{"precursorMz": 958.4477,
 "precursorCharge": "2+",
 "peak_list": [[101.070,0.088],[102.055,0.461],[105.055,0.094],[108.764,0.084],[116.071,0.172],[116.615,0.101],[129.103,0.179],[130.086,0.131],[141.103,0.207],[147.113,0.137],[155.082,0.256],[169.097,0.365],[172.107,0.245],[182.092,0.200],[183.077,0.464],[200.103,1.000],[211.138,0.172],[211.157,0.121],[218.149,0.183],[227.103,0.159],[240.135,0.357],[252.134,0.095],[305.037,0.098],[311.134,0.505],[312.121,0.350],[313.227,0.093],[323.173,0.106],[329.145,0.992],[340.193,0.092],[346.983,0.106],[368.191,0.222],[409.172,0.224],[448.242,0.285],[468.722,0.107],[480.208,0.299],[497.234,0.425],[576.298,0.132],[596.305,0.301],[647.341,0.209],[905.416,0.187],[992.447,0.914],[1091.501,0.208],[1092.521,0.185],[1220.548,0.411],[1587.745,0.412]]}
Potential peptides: {"QAEPAAQEVSEEAQSE[Methyl]AK": 0.90}
Elemental formula: C78H126N22O34 | Monoisotopic mass: 1914.8807 Da | Error: +0.1 ppm | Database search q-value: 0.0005 | From protein: Dihydrolipoyllysine-residue succinyltransferase component of 2-oxoglutarate dehydrogenase complex (odhB, P16263) | Location: 102-119 | Protein's organism: Bacillus subtilis | Residues the ladder does not order: Q1-A2, P4-A5, A6-Q7, S15-E16
Identified fragments: 101.070: a1; 102.055: imm. E; 129.103: y1-H2O; 130.086: y1-NH3; 141.103: int PA-CO; 147.113: y1; 169.097: int PA; 172.107: a2; 182.092: b2-H2O; 183.077: b2-NH3; 200.103: b2; 218.149: y2; 227.103: int EP; 240.135: int PAA; 311.134: b3-H2O; 312.121: b3-NH3; 329.145: b3; 368.191: int PAAQ; 409.172: b4-NH3; 448.242: y4; 480.208: b5-NH3; 497.234: b5; 576.298: y5; 596.305: int PAAQEV; 647.341: y6; 905.416: y8; 992.447: y9; 1091.501: y10; 1220.548: y11; 1587.745: y15

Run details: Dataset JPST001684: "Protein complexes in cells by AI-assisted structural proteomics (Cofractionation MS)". Source species: Bacillus subtilis subsp. subtilis str. 168. Sample details: strain: 168. Digested with trypsin. Data acquired on Q Exactive.